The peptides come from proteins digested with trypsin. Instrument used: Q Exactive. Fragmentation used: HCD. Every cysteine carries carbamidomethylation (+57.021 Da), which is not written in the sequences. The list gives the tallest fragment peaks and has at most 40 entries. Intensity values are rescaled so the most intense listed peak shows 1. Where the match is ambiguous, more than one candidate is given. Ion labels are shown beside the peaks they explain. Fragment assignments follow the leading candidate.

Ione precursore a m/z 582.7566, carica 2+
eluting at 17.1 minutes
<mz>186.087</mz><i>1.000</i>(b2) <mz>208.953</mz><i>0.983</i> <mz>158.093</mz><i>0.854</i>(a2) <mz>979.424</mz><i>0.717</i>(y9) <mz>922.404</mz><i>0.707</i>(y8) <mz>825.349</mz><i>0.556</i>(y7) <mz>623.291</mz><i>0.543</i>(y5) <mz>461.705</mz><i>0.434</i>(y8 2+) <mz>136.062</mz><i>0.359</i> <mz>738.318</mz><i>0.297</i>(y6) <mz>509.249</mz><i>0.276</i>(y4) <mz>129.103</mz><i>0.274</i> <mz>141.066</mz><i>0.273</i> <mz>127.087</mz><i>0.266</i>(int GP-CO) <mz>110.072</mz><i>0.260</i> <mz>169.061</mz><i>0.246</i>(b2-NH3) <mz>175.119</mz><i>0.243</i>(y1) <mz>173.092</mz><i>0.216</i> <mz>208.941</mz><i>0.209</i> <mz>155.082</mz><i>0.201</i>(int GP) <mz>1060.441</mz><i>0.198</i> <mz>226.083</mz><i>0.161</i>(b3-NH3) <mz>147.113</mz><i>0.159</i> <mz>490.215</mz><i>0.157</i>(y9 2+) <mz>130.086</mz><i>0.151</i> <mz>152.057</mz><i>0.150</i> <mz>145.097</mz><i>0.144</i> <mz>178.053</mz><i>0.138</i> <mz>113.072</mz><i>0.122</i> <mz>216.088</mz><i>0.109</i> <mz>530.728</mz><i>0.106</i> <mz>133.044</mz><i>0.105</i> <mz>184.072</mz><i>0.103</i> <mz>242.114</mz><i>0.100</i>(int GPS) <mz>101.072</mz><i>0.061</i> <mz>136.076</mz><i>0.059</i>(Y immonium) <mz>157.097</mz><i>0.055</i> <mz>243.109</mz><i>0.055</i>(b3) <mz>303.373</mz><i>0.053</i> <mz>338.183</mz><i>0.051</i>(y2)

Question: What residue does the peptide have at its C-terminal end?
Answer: R (arginine).

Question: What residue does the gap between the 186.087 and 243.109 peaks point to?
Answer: Here the gap is 57.022, a match for glycine (G) with its residue mass of 57.021.

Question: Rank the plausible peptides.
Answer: NAGPSDNGNYR
ID confidence: 99%